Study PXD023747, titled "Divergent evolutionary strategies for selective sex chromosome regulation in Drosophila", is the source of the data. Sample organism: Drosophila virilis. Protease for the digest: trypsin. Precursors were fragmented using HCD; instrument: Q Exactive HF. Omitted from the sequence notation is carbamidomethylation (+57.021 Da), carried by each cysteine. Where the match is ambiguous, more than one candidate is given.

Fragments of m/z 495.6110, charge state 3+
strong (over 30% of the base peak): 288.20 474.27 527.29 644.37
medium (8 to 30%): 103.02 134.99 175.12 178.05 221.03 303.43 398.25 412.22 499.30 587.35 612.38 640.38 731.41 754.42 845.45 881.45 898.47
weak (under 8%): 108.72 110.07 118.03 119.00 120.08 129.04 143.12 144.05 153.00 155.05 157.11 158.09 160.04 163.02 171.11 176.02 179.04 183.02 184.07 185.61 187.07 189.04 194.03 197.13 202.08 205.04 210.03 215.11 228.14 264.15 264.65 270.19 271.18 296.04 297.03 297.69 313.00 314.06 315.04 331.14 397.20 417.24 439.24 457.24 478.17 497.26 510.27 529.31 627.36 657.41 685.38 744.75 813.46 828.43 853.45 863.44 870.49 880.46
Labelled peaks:
474.27,y4
527.29,b4
288.20,y2
644.37,y6
898.47,b8
640.38,b5
731.41,y7
881.45,b8-17
587.35,y5
754.42,b6
398.25,b3
175.12,y1
845.45,y8
499.30,a4
412.22,b7-18^2
612.38,a5
143.12,internal GI-28
880.46,b8-18
271.18,y2-17
270.19,b2
417.24,y3
158.09,y1-17
184.07,internal NS-18
202.08,internal NS
510.27,b4-17
187.07,internal GE
457.24,y4-17
264.15,b4^2
228.14,internal LN
171.11,internal GI
157.11,y1-18
Suggested sequence: RIQELNSGIGELR, probability 0.99
Formula: C62H109N21O21 | Calculated mass: 1483.8107 Da | Error: +0.3 ppm | Explained intensity: 74% | Bonds covered: 11 of 12 | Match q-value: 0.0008 | Precursor neutral mass: 1483.811 Da